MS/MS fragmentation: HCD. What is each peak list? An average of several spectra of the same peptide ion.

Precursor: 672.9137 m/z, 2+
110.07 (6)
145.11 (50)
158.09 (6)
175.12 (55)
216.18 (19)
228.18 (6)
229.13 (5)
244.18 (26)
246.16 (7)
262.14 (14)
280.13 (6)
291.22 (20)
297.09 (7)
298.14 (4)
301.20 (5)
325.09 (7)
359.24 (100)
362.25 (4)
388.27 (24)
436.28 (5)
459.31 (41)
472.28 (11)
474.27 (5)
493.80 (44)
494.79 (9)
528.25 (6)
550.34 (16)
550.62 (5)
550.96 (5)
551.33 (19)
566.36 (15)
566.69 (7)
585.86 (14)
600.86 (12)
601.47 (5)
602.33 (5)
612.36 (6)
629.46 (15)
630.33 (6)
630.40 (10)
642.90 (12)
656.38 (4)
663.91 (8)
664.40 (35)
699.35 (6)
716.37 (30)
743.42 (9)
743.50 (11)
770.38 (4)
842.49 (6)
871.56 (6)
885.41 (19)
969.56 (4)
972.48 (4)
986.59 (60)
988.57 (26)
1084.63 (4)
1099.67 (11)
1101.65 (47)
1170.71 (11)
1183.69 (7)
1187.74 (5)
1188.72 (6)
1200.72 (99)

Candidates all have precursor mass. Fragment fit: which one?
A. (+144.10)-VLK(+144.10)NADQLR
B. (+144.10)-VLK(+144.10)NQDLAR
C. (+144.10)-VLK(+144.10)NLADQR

B, (+144.10)-VLK(+144.10)NQDLAR. The counts of b and y ions that match are 12 for A, 21 for B and 12 for C.

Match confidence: 99%
Ion assignments: y3 = 359.24; b6 = 986.59; y1 = 175.12; tag ion = 145.11; y8 = 1101.65; b6++ = 493.80; prec-NH3++ = 664.40; y6 = 716.37; y7 = 988.57; b1 = 244.18; a1 = 216.18; y8++ = 551.33; b7++ = 550.34; b3 = 629.46; b8++ = 585.86; b7 = 1099.67; b8 = 1170.71; b4 = 743.50; y7++ = 494.79; prec-H2O++ = 663.91; y2 = 246.16; b5 = 871.56; y6-NH3 = 699.35; y1-NH3 = 158.09; internal K(+144.10)NQD = 630.33; y5 = 602.33; b5++ = 436.28; y4 = 474.27; y2-NH3 = 229.13; a3 = 601.47; b6-NH3 = 969.56; y8-NH3 = 1084.63